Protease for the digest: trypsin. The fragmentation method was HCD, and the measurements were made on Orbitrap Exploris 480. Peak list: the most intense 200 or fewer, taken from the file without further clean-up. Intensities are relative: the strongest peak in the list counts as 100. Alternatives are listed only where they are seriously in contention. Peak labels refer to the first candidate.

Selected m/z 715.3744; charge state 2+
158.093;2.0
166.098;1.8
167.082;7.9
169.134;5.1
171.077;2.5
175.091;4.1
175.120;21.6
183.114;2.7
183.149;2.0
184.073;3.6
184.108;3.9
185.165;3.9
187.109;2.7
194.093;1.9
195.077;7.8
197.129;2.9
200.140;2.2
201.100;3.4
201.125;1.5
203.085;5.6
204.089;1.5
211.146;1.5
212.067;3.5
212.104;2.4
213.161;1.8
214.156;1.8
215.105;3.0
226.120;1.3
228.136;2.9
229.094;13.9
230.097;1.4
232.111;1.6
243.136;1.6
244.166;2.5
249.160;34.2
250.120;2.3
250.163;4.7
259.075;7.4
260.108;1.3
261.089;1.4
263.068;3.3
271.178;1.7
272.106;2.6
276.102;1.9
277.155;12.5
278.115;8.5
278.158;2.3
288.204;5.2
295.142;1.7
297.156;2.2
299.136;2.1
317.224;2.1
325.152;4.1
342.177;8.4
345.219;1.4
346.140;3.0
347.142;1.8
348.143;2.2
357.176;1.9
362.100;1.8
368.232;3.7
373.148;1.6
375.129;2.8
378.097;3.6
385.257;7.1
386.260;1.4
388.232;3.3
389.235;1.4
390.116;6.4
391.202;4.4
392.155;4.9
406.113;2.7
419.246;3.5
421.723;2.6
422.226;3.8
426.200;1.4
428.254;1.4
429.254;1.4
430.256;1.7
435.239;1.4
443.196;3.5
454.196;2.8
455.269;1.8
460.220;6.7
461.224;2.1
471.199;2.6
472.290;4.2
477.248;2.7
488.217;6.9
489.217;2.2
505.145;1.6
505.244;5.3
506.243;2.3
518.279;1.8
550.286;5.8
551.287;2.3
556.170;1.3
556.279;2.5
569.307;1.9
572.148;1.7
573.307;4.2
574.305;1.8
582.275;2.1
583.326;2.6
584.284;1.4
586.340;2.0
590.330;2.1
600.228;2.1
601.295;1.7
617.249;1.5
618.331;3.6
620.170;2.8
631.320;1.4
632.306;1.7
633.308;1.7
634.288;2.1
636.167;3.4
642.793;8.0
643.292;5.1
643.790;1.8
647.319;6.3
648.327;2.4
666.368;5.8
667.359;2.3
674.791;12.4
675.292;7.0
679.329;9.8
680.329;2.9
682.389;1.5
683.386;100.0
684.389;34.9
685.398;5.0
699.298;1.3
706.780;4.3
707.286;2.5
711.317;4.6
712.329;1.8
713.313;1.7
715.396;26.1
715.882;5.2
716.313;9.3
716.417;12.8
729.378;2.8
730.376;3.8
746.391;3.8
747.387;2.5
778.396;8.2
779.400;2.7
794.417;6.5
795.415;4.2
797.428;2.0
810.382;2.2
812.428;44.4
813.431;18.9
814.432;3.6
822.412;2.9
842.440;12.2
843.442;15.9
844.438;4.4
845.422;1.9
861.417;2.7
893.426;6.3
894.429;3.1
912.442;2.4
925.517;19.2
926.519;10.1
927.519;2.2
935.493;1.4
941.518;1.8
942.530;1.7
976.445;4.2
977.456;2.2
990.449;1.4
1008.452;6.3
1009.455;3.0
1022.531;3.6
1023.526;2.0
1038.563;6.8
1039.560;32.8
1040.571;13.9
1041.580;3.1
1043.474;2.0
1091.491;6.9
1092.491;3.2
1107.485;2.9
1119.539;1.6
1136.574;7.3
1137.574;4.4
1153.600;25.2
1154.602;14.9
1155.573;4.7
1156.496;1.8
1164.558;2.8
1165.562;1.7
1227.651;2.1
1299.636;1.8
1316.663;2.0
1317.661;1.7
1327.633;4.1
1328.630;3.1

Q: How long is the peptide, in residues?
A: Peptide length = 12 residues.

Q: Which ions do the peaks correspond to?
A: y1 = 175.12, y2 = 288.20, y3 = 385.26, y4 = 472.29, y6 = 683.39, y7 = 812.43, y8 = 925.52, y9 = 1039.56, y10 = 1153.60, y11 = 1316.66, b2 = 277.16, b3 = 391.20, b4 = 505.24, b5 = 618.33, y1-NH3 = 158.09, y2-NH3 = 271.18, y3-NH3 = 368.23, y5-NH3 = 569.31, y7-H2O = 794.42, y9-NH3 = 1022.53, y10-NH3 = 1136.57, y11-NH3 = 1299.64, b4-NH3 = 488.22, b5-NH3 = 601.30, a2 = 249.16, a4 = 477.25, a5 = 590.33, internal PL-CO = 183.15, internal PN-CO = 184.11, internal NL-CO = 200.14, internal NN-CO = 201.10, internal PL = 211.15, internal PN = 212.10, internal NL = 228.14, internal NN = 229.09, internal LE = 243.14, internal YN-CO = 250.12, internal YN = 278.12, internal PNS = 299.14, internal NNL = 342.18, internal NLE = 357.18, internal YNN = 392.16, internal NN isotope = 230.10, a2 isotope = 250.16, b2 isotope = 278.16, y3 isotope = 386.26, b4-NH3 isotope = 489.22, b4 isotope = 506.24, y6 isotope = 684.39, y6 2nd isotope = 685.40, y7-H2O isotope = 795.42, y7 isotope = 813.43, y7 2nd isotope = 814.43, y8 isotope = 926.52, y8 2nd isotope = 927.52, y9-NH3 isotope = 1023.53, y9 isotope = 1040.57, y9 2nd isotope = 1041.58, y10-NH3 isotope = 1137.57, y10 isotope = 1154.60, y11 isotope = 1317.66

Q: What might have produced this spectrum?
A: LYNNLEPNSPLR
Match confidence: 99%
Probably mixed in: QM(ox)M(ox)DDVEMMIR [z=2] - b2 = 276.10, y3 = 419.25, y4 = 550.29, y5 = 679.33, y6 = 778.40, y7 = 893.43, y8 = 1008.45